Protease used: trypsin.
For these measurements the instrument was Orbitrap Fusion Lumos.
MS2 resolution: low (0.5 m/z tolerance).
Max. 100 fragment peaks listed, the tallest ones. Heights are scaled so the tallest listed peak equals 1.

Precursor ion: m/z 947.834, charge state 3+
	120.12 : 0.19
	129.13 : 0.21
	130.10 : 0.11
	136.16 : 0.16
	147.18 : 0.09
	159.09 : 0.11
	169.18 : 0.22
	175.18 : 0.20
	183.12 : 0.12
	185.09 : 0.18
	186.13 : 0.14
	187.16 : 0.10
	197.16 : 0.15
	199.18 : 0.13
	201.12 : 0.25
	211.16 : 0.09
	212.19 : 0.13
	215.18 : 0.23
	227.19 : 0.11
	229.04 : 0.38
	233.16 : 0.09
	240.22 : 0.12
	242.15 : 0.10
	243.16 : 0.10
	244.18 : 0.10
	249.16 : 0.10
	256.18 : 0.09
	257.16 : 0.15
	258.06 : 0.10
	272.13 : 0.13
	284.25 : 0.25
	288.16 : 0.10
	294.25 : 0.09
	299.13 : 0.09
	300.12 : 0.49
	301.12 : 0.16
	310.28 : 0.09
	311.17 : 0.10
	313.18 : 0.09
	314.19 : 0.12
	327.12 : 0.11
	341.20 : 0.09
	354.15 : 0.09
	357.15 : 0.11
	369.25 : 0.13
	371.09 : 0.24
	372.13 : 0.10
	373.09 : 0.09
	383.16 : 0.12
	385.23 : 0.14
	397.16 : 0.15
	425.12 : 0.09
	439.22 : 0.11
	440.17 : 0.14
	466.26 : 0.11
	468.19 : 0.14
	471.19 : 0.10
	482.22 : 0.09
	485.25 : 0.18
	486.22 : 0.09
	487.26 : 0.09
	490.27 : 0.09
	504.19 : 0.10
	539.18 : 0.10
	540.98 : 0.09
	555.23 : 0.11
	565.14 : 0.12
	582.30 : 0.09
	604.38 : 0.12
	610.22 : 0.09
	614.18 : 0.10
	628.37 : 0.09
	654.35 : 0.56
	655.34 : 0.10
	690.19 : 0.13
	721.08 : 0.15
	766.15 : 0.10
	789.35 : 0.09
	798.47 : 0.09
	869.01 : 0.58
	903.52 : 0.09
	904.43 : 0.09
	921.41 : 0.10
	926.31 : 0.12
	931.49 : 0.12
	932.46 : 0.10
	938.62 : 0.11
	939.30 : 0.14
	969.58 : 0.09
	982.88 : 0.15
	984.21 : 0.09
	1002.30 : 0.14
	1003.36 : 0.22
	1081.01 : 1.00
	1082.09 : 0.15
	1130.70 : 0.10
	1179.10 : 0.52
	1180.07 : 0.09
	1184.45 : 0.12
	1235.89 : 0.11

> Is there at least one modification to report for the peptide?
No modification to report.

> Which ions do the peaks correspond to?
175.18	y1 +R
272.13	y2 +P
654.35	y6
869.01	y17^2
982.88	y19^2 +LD
1081.01	y21^2 +PV
1130.70	y22^2 +V
229.04	b2 +DL
300.12	b3 +A
371.09	b4 +A
485.25	b5 +N
582.30	b6 +P
201.12	a2
468.19	b5-NH3 or y4-H2O
1179.10	y23^2 or b24^2
655.34	y6 iso1

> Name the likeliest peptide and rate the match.
DLAANPVPVLDGELVGAMRPGDAPLTPR - 0.99

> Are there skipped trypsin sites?
No, none.

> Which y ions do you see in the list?
y1, y2, y6, y17, y19, y21 and y22.

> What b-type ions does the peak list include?
b2, b3, b4, b5 and b6.